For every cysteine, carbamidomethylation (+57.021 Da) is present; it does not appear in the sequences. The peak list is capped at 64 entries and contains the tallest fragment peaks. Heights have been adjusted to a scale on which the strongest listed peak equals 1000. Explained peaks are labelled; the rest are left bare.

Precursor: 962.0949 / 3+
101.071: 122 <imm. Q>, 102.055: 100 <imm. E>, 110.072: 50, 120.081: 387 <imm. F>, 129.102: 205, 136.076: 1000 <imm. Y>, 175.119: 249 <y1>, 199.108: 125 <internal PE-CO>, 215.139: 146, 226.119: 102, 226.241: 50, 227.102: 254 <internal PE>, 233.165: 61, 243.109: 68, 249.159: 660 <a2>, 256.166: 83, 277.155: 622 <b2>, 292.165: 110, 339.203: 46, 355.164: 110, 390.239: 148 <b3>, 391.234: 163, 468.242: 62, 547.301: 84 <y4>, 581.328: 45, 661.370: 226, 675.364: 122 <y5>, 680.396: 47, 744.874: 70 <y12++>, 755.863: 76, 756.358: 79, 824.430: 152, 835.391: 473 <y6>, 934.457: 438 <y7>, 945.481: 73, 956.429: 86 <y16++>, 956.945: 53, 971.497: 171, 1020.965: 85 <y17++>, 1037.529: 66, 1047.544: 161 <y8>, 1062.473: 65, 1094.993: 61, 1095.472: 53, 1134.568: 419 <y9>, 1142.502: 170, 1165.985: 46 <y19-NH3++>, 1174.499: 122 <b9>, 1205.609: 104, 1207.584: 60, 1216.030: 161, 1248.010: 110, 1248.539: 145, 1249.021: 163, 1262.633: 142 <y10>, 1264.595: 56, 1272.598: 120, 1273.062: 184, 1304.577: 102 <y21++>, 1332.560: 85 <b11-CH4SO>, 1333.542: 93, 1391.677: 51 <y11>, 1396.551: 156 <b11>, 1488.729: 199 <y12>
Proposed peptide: YLLFCM(ox)ENSAEPEQSLVCQCLVR and a sodium ion in place of a proton (+21.982 Da), position not fixed by the fragments - 0.90

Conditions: Peptides were generated by digestion with trypsin. Tandem mass spectra were obtained on Orbitrap Exploris 480.